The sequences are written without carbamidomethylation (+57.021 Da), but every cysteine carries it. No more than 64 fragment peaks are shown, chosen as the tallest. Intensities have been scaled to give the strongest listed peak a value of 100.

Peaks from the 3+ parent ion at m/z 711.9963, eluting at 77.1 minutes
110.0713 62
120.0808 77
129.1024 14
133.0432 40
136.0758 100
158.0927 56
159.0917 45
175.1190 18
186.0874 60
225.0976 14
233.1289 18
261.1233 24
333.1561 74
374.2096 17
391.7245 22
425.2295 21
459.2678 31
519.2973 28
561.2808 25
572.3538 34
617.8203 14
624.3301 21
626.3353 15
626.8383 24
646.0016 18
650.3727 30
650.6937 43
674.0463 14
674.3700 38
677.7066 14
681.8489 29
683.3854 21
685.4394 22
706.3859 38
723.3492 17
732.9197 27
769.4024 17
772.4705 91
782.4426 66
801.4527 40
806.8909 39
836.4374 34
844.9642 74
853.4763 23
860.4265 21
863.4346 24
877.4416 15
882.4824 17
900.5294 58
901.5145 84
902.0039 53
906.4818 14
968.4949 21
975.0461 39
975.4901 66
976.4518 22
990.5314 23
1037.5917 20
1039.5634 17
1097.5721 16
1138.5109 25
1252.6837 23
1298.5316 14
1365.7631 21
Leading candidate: YPYLWLCYN[Deamidated]GEIYNHK [medium, 75%]
Explained peaks: y4 561.2808, y5 674.3700, y7 860.4265, y9 1138.5109, y10 1298.5316, b2 261.1233, b5 723.3492, b6 836.4374, y1-H2O 129.1024, a2 233.1289, immonium H 110.0713, immonium C(cam) 133.0432, immonium Y 136.0758, immonium W 159.0917

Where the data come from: Biological source: Mus musculus. The sample: material: primary myoblasts; genotype: floxed control (Tnf flox); time: 2 days differentiation; extract: cytoplasmic protein fraction. The protein sample was treated with trypsin for digestion. Instrument used: Orbitrap Exploris 480. Fragmentation used: HCD.